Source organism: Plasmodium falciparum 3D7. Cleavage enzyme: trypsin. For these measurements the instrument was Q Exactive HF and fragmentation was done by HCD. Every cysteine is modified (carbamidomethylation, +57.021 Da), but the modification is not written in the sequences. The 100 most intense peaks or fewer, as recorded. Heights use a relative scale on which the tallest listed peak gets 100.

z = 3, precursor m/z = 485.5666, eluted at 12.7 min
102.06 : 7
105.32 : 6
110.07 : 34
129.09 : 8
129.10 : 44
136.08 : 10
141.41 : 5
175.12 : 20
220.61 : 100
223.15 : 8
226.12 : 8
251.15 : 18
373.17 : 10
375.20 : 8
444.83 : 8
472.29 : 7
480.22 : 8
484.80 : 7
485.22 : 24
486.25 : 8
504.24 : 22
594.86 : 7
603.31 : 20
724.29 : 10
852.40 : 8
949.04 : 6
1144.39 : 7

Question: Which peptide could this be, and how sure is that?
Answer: HLNDEDKVEAER (99%)

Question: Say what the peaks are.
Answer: 175.12 y1, 375.20 y3, 504.24 y4, 603.31 y5, 251.15 b2, 480.22 b4, 724.29 b6, 223.15 a2, 373.17 internal-EDK, 102.06 imm. E, 110.07 imm. H

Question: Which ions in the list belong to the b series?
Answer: b2, b4 and b6.

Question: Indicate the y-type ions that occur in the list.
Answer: y1, y3, y4 and y5.

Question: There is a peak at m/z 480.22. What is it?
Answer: m/z 480.22: b4, the first 4 residues (HLND), charge 1+.

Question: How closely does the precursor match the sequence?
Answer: Since the calculated m/z is 485.5672, the error works out to -1.2 ppm.